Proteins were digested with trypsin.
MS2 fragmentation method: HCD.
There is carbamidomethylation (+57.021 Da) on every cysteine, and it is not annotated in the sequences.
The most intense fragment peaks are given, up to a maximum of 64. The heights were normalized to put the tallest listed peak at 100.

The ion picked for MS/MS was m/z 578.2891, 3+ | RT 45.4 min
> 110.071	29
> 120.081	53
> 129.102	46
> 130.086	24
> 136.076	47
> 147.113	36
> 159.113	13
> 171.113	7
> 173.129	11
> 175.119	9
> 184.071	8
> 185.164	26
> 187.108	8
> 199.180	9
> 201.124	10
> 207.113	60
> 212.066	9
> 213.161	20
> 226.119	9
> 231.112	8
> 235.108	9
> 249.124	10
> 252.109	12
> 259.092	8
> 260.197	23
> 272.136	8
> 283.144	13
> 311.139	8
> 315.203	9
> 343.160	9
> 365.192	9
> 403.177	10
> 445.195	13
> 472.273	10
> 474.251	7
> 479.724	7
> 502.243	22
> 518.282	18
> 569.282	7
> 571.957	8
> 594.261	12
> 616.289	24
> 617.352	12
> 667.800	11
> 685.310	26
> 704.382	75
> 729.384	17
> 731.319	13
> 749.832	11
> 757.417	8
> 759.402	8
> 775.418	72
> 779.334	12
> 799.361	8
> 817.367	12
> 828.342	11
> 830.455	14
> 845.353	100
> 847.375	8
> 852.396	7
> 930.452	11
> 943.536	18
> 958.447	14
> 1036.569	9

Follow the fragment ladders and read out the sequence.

With m/z 578.2891 and charge 3+, the precursor has a neutral mass of 1731.845 Da.

y ions, from the C-terminus, starting at water plus a proton (19.018):
y1 147.113: +128.095 = K
y2 260.197: +113.084 = L/I
y4 518.282: +258.085 = perhaps E + E
y5 617.352: +99.070 = V
y6 704.382: +87.030 = S
y7 775.418: +71.036 = A
Delta (MH+ - last y): 957.43 = residues left unassigned

b series, read from the N-terminus, starting from a proton (1.007):
b2 272.136: +271.129 = a gap consistent with D + R
b3 403.177: +131.041 = M
b4 502.243: +99.066 = V
b5 616.289: +114.046 = N
b6 731.319: +115.030 = perhaps D
b7 845.353: +114.034 = N
b8 958.447: +113.094 = L/I

Reading, N- to C-terminus: {271.129}MVN{115.030}NLASV{258.085}LK (unresolved stretches are given as masses). Each L may be isoleucine.

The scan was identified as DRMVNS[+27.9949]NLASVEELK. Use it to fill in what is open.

DR weighs 271.128, for the gap of 271.129.
S[+27.9949] weighs 115.027, for the gap of 115.030.
EE weighs 258.085, for the gap of 258.085.
Calculated mass 1731.846 Da; observed 1731.845 Da.

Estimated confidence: 90%
Interpreted peaks:
147.11 y1
260.20 y2
518.28 y4
617.35 y5
704.38 y6
775.42 y7
272.14 b2
403.18 b3
502.24 b4
616.29 b5
731.32 b6
845.35 b7
958.45 b8
479.72 b8^2
129.10 y1-H2O
130.09 y1-NH3
757.42 y7-H2O
828.34 b7-NH3
474.25 a4
817.37 a7
930.45 a8
159.11 SV-CO internal
187.11 SV internal
259.09 EE internal
343.16 S[+27.9949]NL internal
445.20 SVEE internal